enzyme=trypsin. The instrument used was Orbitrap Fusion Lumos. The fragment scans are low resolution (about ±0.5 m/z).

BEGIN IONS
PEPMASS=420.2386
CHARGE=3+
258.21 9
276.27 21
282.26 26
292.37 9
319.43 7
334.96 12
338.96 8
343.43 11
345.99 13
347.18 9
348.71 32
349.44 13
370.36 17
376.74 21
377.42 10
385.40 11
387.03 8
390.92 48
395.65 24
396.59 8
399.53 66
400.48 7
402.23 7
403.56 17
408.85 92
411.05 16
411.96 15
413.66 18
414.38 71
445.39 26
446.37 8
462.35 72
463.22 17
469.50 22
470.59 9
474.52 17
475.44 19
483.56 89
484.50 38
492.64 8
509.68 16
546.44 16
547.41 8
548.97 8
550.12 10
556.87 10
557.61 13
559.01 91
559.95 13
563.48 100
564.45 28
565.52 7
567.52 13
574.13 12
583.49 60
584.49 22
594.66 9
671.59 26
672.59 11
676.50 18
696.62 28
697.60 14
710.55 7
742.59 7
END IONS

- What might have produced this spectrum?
  KGAIVNLTADEK
Confidence in the match: confident
Other possibilities: none close

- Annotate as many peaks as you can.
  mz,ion
276.27,y2
292.37,b6++
338.96,y6++
348.71,b7++
370.36,b4
399.53,b8++
414.38,parent-H2O+++
462.35,y4
463.22,y4 iso1
469.50,b5
470.59,b5 iso1
483.56,b10-H2O++
492.64,b10++
563.48,y5
564.45,y5 iso1
583.49,b6
584.49,b6 iso1
676.50,y6
696.62,b7
697.60,b7 iso1

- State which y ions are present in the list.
  y2, y4, y5 and y6.

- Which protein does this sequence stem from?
  Peptidase M16C associated domain-containing protein (SELMODRAFT_419272, D8S8E0), residues 801 to 812; the same sequence is also encoded elsewhere (other genes: 1).

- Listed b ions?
  b4, b5, b6, b7, b8 and b10.

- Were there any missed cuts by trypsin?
  1 (after K1).